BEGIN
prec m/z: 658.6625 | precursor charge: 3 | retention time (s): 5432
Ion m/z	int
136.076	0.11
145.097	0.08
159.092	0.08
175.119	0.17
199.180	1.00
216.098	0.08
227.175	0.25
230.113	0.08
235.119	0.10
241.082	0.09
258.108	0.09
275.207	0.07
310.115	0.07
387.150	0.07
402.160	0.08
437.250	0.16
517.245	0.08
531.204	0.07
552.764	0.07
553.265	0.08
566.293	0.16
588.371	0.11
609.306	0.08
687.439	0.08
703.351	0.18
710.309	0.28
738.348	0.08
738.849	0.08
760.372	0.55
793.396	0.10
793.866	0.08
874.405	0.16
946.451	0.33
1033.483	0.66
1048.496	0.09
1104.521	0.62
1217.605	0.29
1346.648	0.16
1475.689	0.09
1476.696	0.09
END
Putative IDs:
1. LLGSQEELASWGHEYVR 99%
PTMs: none | Intensity explained: 84% | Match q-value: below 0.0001 | Precursor neutral mass: 1972.966 Da
Labelled peaks: 175.119 -> y1+; 437.250 -> y3+; 566.293 -> y4+; 703.351 -> y5+; 760.372 -> y6+; 946.451 -> y7+; 1033.483 -> y8+; 517.245 -> y8++; 1104.521 -> y9+; 552.764 -> y9++; 1217.605 -> y10+; 609.306 -> y10++; 1346.648 -> y11+; 1475.689 -> y12+; 738.348 -> y12++; 874.405 -> y15++; 227.175 -> b2+; 793.866 -> y13-NH3++; 199.180 -> a2+; 216.098 -> internal SQ; 230.113 -> internal QE-CO; 258.108 -> internal QE; 387.150 -> internal QEE; 402.160 -> internal GSQE; 136.076 -> imm. Y; 159.092 -> imm. W; 553.265 -> y9++ M+1; 738.849 -> y12++ M+1; 1476.696 -> y12+ M+1

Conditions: Sample species: Dicentrarchus labrax. Sample conditions: material: liver; time: 85 days of feeding. The digesting enzyme was trypsin. The peptides were measured on Q Exactive.